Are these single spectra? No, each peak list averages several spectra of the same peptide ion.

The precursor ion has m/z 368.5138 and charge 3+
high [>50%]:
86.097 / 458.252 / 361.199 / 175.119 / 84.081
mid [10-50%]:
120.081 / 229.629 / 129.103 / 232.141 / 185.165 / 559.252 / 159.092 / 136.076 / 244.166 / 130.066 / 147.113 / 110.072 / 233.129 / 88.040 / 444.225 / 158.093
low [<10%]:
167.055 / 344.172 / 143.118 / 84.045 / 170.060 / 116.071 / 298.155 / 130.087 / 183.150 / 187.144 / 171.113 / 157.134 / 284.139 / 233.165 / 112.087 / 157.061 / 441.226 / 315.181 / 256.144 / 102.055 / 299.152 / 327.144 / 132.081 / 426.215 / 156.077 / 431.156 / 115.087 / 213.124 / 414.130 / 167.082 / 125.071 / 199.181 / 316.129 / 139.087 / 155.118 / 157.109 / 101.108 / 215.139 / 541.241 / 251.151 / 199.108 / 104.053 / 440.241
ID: KWEDSPWR
Match confidence: very high, 99%
Other possibilities: nothing close
Modifications: none
Monoisotopic mass: 1102.5196 Da
Matched intensity: 47%
Bonds covered: 6 of 7
Source protein: Uncharacterized tRNA/rRNA methyltransferase YfiF (yfiF, P0AGJ5)
Protein positions: 63-70
Order not fixed by the main ion series: K1-W2
Fragment matches: y1 175.119, y2 361.199, y3 458.252, y3²⁺ 229.629, b2 315.181, b2²⁺ 158.093, b3 444.225, b4 559.252, y1-H2O 157.109, y2-NH3 344.172, y3-H2O 440.241, y3-NH3 441.226, b2-NH3 298.155, b3-H2O 426.215, b4-H2O 541.241, a1 101.108, internal-WED 431.156, immonium E-H2O 84.045, immonium K-NH3 84.081, immonium D 88.040, immonium E 102.055, immonium R-NH3 112.087, immonium W 159.092

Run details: The sample was obtained from Escherichia coli. Note that fragmentation was by HCD.